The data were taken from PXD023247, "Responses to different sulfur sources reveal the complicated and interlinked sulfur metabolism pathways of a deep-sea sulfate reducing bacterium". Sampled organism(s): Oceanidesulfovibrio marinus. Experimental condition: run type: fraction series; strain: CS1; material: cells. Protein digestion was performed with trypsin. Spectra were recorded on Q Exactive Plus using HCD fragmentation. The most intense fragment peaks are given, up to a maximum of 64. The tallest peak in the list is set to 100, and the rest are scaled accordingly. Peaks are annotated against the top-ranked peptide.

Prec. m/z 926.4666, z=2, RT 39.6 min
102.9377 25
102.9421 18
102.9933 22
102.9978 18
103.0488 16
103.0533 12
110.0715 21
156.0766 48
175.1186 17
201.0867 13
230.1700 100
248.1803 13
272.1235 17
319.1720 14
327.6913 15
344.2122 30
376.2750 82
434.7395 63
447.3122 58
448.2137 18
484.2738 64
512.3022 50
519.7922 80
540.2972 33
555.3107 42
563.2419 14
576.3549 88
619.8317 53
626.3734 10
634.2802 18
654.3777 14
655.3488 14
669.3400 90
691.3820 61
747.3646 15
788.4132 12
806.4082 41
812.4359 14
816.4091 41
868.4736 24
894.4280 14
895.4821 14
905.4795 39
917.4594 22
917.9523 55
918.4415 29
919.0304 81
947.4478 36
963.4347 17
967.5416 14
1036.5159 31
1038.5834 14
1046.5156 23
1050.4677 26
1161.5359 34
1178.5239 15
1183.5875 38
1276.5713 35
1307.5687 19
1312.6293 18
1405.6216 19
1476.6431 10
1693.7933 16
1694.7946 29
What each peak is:
- y1, 376.2750
- y2, 447.3122
- y3, 576.3549
- y4, 691.3820
- y5, 806.4082
- y6, 905.4795
- y7, 1036.5159
- y8, 1183.5875
- y9, 1312.6293
- b1, 344.2122
- b3, 540.2972
- b4, 669.3400
- b5, 816.4091
- b6, 947.4478
- b7, 1046.5156
- b8, 1161.5359
- b9, 1276.5713
- b10, 1405.6216
- b11, 1476.6431
- a3, 512.3022
- a5, 788.4132
- precursor-H2O++, 917.4594
- precursor-NH3++, 917.9523
- EA internal, 201.0867
- tag ion, 230.1700
Likeliest peptide: [TMT6plex]-NN[Ammonia-loss]VEFMVDDEAK[TMT6plex] (confidence 0.70)
Observed mass: 1850.919 Da